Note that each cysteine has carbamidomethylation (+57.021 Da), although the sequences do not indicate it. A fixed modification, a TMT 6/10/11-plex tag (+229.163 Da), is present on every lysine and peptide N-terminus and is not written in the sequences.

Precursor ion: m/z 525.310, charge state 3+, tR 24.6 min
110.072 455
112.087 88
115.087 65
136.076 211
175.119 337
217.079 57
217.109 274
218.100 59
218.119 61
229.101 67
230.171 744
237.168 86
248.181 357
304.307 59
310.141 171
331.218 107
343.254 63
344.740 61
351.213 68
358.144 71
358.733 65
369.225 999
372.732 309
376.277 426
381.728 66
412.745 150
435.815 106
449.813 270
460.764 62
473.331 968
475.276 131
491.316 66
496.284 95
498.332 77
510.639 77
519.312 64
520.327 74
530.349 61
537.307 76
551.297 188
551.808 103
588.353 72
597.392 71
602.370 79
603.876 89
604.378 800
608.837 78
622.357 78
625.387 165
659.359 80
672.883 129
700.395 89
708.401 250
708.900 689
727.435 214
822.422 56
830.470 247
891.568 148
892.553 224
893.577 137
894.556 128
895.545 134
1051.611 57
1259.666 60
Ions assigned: 376.277 -> y1 | 473.331 -> y2 | 237.168 -> y2^2 | 602.370 -> y3 | 830.470 -> y5 | 622.357 -> y9^2 | 331.218 -> b1 | 475.276 -> b3 | 588.353 -> b4 | 372.732 -> b5^2 | 551.297 -> b8^2 | 727.435 -> b5-NH3 | 412.745 -> b6-NH3^2 | 519.312 -> prec-H2O^3 | 358.144 -> internal PME | 112.087 -> imm. R-NH3 | 230.171 -> tag ion
Peptide candidates:
- TSGLRPMEPK (confidence 0.99)
Modifications: only the fixed ones; Elemental formula: C63[13C]8H122N16[15N]2O19S; Calculated mass: 1572.9063 Da; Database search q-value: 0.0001; Protein match: Glycylpeptide N-tetradecanoyltransferase (Nmt2, A0A8I5ZLL5); Protein positions: 368-377; Protein's organism: Rattus norvegicus; Measured neutral mass: 1572.908 Da; Order not fixed by the main ion series: S2-G3, P6-M7

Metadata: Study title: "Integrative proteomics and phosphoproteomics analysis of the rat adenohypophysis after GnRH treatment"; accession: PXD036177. The sample was obtained from Rattus norvegicus. Sample details: material: adenohypophysis; multiplexed conditions: negative control and GnRH (gonadorelin) treated. Protein cleavage by trypsin. Spectra were acquired by HCD fragmentation; the instrument was Q Exactive HF.